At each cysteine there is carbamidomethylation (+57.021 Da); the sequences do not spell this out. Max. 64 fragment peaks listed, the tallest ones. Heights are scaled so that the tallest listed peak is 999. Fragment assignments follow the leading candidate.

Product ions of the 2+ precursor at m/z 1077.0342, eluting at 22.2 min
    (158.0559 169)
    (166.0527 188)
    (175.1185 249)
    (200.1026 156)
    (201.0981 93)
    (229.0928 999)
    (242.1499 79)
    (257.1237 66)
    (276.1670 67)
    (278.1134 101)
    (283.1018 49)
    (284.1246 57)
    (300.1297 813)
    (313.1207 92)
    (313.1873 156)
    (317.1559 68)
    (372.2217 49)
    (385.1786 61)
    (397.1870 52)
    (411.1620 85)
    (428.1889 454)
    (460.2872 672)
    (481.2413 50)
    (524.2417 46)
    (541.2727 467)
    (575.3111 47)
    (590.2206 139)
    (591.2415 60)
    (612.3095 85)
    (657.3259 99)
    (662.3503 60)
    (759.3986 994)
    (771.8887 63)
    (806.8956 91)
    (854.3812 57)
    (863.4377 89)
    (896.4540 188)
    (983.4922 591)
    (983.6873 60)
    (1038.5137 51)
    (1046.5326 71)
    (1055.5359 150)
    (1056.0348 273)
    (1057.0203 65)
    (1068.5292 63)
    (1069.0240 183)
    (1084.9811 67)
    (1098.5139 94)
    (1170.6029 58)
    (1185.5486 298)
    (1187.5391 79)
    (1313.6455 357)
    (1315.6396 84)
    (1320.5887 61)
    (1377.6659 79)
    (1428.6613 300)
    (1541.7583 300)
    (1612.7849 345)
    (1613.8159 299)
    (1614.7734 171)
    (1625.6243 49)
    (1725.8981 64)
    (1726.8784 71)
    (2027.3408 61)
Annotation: 158.0559 (b2); 175.1185 (y1); 200.1026 (internal AQ); 201.0981 (a3); 229.0928 (b3); 242.1499 (internal QL); 276.1670 (y2); 300.1297 (b4); 313.1873 (internal AQL); 372.2217 (y3-17); 411.1620 (b5-17); 428.1889 (b5); 460.2872 (y4); 524.2417 (b6-17); 541.2727 (b6); 575.3111 (y5); 612.3095 (b7); 657.3259 (y12^2+); 662.3503 (y6); 759.3986 (y7); 806.8956 (y15^2+); 863.4377 (y16^2+); 896.4540 (y8); 983.4922 (y9); 1038.5137 (b11-17); 1055.5359 (b11); 1068.5292 (parent-17^2+); 1098.5139 (y10); 1185.5486 (y11); 1313.6455 (y12); 1428.6613 (y13); 1541.7583 (y14); 1612.7849 (y15)
Peptide candidates:
* [+43.0058]-GGAAQLALDKSDSHPSDALTR (prob. 0.99)
Molecular formula: C88H145N29O34 | Monoisotopic mass: 2152.0509 Da | Intensity explained: 75% | Bond coverage: 18 of 20 | Species: Homo sapiens | Observed mass: 2152.054 Da | Order not fixed by the main ion series: G1-G2, A18-L19

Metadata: Source species: Homo sapiens. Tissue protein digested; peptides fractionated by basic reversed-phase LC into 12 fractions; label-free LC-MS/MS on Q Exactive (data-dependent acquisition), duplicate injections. Ion dissociation was performed by HCD.